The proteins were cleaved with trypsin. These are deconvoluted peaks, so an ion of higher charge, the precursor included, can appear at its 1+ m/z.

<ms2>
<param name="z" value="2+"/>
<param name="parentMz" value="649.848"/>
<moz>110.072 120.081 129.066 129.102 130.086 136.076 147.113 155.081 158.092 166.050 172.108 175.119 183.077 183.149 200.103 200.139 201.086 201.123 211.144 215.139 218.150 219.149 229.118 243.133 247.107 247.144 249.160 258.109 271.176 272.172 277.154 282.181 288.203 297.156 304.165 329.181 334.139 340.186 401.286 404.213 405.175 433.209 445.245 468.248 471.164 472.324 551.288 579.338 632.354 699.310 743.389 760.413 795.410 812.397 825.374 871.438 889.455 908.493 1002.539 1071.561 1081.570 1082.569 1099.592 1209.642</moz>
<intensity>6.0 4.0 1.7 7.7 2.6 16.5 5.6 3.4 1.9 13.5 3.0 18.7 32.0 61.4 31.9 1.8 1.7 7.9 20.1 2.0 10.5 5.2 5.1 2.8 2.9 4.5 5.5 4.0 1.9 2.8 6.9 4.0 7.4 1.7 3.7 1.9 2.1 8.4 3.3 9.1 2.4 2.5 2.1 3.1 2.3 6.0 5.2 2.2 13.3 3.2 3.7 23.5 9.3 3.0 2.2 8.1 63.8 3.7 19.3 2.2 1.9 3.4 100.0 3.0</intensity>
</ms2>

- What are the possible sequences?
  #1 AQPIEQC(+57.02)AILR, probability 99%

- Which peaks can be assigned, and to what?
  175.119 (y(1)), 288.203 (y(2)), 401.286 (y(3)), 472.324 (y(4)), 632.354 (y(5)), 760.413 (y(6)), 889.455 (y(7)), 1002.539 (y(8)), 1099.592 (y(9)), 200.103 (b(2)), 297.156 (b(3)), 158.092 (y(1)-NH3), 271.176 (y(2)-NH3), 743.389 (y(6)-NH3), 871.438 (y(7)-H2O), 1082.569 (y(9)-NH3), 1209.642 (y(10)-H2O), 183.077 (b(2)-NH3), 172.108 (a(2)), 183.149 (internal-PI-CO), 211.144 (internal-PI), 215.139 (internal-IE-CO), 243.133 (internal-IE), 258.109 (internal-EQ), 340.186 (internal-PIE), 468.248 (internal-QPIE), 699.310 (internal-PIEQC(+57.02)A)

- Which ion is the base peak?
  It is y(9) at m/z 1099.592: the last 9 residues (PIEQCAILR), charge 1+.

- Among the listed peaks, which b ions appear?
  b2 and b3.